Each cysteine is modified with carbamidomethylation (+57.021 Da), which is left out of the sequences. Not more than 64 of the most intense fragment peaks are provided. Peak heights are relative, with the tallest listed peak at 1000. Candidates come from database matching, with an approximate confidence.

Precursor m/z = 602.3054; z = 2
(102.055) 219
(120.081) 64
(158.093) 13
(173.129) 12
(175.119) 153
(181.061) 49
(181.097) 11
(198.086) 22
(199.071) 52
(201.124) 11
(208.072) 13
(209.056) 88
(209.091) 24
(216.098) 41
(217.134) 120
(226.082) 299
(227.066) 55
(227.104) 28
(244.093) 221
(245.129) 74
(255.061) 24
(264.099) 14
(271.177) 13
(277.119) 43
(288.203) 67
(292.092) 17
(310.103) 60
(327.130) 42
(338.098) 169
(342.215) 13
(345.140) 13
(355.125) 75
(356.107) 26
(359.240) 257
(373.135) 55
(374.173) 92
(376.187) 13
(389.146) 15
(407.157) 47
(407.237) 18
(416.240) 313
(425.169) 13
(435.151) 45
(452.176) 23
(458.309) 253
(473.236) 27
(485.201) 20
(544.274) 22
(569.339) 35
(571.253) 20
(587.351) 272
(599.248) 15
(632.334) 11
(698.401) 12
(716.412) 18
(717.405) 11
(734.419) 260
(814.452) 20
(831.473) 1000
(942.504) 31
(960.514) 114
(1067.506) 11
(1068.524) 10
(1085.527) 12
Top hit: ENEPFEVAIR [99%]
Modified residues: none | Chemical formula: C53H82N14O18 | Precursor mass error: +2.6 ppm | Cleavages seen: 8 of 9 | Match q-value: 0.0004 | Protein match: Small ribosomal subunit protein bS21A (rpsU1, Q2STR0) | Organism: Burkholderia thailandensis | Neutral mass: 1202.596 Da | Order not fixed by the main ion series: E1-N2
Fragment matches: 175.12 is y1 | 288.20 is y2 | 359.24 is y3 | 458.31 is y4 | 587.35 is y5 | 734.42 is y6 | 831.47 is y7 | 416.24 is y7^2+ | 960.51 is y8 | 244.09 is b2 | 373.14 is b3 | 158.09 is y1-NH3 | 271.18 is y2-NH3 | 342.22 is y3-NH3 | 569.34 is y5-H2O | 716.41 is y6-H2O | 814.45 is y7-NH3 | 407.24 is y7-H2O^2+ | 942.50 is y8-H2O | 226.08 is b2-H2O | 227.07 is b2-NH3 | 355.13 is b3-H2O | 356.11 is b3-NH3 | 452.18 is b4-H2O | 599.25 is b5-H2O | 102.06 is a1 | 216.10 is a2 | 345.14 is a3 | 209.09 is internal-EP-H2O | 217.13 is internal-PF-CO | 227.10 is internal-EP | 245.13 is internal-PF | 277.12 is internal-FE | 374.17 is internal-EPF | 376.19 is internal-FEV | 473.24 is internal-PFEV | 544.27 is internal-PFEVA | 120.08 is imm(F)

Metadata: The study's record names Homo sapiens and Burkholderia thailandensis. Sample conditions: extract: total lysate (input); fraction: gel band 10. Peptides were produced with trypsin as the protease. The experiment used Q Exactive as its mass spectrometer.